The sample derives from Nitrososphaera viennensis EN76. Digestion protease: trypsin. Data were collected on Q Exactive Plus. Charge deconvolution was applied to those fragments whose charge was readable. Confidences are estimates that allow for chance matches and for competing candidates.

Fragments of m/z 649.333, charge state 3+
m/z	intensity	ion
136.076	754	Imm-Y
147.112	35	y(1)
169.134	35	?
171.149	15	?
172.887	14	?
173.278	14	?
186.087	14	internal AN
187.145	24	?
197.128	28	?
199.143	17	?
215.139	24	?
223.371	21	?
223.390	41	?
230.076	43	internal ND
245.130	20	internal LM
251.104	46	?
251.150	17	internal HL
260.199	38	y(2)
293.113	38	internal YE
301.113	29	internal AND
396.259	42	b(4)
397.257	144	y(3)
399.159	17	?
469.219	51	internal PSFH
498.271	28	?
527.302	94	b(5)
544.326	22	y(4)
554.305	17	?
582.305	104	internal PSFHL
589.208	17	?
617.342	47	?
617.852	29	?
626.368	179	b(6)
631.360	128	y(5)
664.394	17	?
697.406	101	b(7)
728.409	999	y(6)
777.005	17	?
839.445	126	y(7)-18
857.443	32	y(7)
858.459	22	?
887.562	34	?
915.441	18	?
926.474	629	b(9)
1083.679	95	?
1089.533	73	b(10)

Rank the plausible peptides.
KGPLMVANDYEPSFHLK
Confidence: secure

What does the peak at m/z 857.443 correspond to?
The ion at m/z 857.443 is y(7), corresponding to the last 7 residues (EPSFHLK), charge 1+.

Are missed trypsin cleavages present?
Missed sites: 1, after K1.

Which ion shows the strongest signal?
Assignment for m/z 728.409: y(6), i.e. the last 6 residues (PSFHLK), charge 1+.